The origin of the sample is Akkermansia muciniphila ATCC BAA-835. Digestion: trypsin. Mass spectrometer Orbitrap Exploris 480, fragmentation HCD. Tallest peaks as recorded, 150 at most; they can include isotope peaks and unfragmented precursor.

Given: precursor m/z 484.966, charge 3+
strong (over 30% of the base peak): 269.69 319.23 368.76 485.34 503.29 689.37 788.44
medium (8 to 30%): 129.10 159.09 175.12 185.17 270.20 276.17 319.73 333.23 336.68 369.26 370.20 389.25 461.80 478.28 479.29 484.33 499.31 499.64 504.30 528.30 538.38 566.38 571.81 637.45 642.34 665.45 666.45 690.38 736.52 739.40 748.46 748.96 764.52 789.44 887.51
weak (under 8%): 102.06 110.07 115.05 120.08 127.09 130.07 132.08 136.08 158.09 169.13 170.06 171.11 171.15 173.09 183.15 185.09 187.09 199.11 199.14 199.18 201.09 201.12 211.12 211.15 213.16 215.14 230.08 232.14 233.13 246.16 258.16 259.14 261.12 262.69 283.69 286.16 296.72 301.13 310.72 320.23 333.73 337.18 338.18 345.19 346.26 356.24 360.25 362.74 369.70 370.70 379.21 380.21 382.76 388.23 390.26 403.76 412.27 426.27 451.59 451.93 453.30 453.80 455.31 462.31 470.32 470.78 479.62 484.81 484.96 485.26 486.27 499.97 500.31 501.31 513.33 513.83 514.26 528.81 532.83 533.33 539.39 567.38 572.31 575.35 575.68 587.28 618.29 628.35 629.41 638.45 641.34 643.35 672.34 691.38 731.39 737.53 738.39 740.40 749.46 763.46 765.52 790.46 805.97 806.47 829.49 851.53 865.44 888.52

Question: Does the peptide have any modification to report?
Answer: The answer is no.

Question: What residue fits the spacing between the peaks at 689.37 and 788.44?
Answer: Peak-to-peak difference 99.07; matches valine (V), residue mass 99.07.

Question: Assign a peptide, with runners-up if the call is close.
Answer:
* ARKPIVVWNITR: 99%

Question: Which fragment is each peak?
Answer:
- 158.09: y1-NH3
- 159.09: imm(W)
- 171.15: internal-VV-CO
- 175.12: y1
- 183.15: internal-PI-CO
- 185.17: internal-IV-CO
- 199.14: internal-VV
- 211.12: b2-NH3
- 211.15: internal-PI
- 213.16: internal-IV
- 215.14: internal-IT
- 258.16: internal-VW-CO
- 259.14: y2-NH3
- 276.17: y2
- 283.69: b5^2
- 286.16: internal-VW
- 301.13: internal-WN
- 333.23: b6^2
- 333.73: b6^2 13C
- 336.68: y5-NH3^2
- 337.18: y5-NH3^2 13C
- 345.19: y5^2
- 356.24: b3
- 382.76: b7^2
- 389.25: y3
- 390.26: y3 13C
- 453.30: b4
- 479.29: precursor-NH3^3
- 479.62: precursor-NH3^3 13C
- 484.96: precursor^3
- 503.29: y4
- 504.30: y4 13C
- 532.83: b9^2
- 538.38: a5
- 539.39: a5 13C
- 566.38: b5
- 567.38: b5 13C
- 637.45: a6
- 638.45: a6 13C
- 665.45: b6
- 666.45: b6 13C
- 672.34: y5-NH3
- 689.37: y5
- 690.38: y5 13C
- 691.38: y5 13C2
- 736.52: a7
- 737.53: a7 13C
- 764.52: b7
- 765.52: b7 13C
- 788.44: y6
- 789.44: y6 13C
- 887.51: y7
- 888.52: y7 13C
Likely also present: GGDPYVFGR [z=2] - b2 115.05, b3 230.08, y2 232.14, y3 379.21, y4 478.28, y5 641.34